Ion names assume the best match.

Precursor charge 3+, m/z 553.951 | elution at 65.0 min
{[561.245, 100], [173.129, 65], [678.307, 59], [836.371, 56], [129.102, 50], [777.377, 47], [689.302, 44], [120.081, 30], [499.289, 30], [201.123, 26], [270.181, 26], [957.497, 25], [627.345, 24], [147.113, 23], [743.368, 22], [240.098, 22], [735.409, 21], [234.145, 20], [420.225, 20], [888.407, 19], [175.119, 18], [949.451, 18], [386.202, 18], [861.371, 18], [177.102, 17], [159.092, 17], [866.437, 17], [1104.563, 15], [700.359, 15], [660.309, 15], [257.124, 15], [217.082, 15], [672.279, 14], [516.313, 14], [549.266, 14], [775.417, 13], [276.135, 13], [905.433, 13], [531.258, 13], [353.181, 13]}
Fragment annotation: [(147.113, "y1 +K"), (234.145, "y2 +S"), (420.225, "y3 +W"), (549.266, "y4 +E"), (678.307, "y5 +E"), (777.377, "y6 +V"), (905.433, "y7 +Q"), (386.202, "b3 +KEQ"), (499.289, "b4 +L"), (627.345, "b5 +Q"), (129.102, "y1-H2O"), (531.258, "y4-H2O"), (888.407, "y7-NH3"), (866.437, "b7-NH3"), (159.092, "imm(W)")]
Best hit: KEQLQQQVEEWSK
Assignment confidence: 99%
Other contenders: -
Mods: none
Formula: C72H114N20O25
Theoretical neutral mass: 1658.8264 Da
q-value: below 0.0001
Protein match: Transport and Golgi organization protein 1 homolog (Mia3, Q8BI84)
Position in protein: 1387-1399
Organism: Mus musculus
Stretches of unproven order: K1-Q3

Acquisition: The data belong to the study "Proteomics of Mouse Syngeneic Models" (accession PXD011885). Sample from Mus musculus. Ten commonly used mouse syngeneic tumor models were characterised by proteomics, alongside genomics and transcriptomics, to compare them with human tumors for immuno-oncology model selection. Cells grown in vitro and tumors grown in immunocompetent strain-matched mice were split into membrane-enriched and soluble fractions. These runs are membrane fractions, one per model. Sample details: strain: 4T1; tumor type: breast cancer; extract: membrane-enriched fraction. The digestion used trypsin. Recorded with HCD fragmentation (instrument: Q Exactive).